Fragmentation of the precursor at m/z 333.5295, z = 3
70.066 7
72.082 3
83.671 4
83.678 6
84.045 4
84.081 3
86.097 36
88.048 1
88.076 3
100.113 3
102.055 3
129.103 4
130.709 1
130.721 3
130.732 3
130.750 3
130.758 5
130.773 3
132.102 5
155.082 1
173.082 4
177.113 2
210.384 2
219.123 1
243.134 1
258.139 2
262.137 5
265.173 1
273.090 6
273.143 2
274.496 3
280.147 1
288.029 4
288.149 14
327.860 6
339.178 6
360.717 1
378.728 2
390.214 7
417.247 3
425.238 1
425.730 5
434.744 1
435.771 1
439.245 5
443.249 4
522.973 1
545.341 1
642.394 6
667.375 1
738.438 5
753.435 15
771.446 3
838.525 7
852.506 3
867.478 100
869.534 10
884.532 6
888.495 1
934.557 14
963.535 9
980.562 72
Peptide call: EARPKREL [confident]
Modified residues: none
Molecular formula: C42H75N15O13
Theoretical neutral mass: 997.5669 Da
Intensity explained: 45%
Bonds covered: 6 of 7
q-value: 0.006
Protein's organism: Homo sapiens
Observed mass: 997.567 Da
What each peak is:
ion	m/z
imm(P)	70.066
imm(E-18)	84.045
imm(K-17)	84.081
imm(L/I)	86.097
a1	102.055
y1	132.102
y2-18	243.134
b3-18	339.178
b6-18^2+	360.717
y3	417.247
b7-18^2+	425.238
b7-17^2+	425.730
y4	545.341
y5	642.394
b6	738.438
y7-17	852.506
b7	867.478
y7	869.534

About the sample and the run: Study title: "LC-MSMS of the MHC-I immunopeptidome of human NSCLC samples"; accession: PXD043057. The sample comes from Homo sapiens. Sample conditions: material: lung tumor tissue; clinical group: non-small cell lung carcinoma; extract: MHC class I immunoprecipitation (W6/32), eluted peptides. Digestion: none; peptides measured without protease treatment. Spectrometer: orbitrap.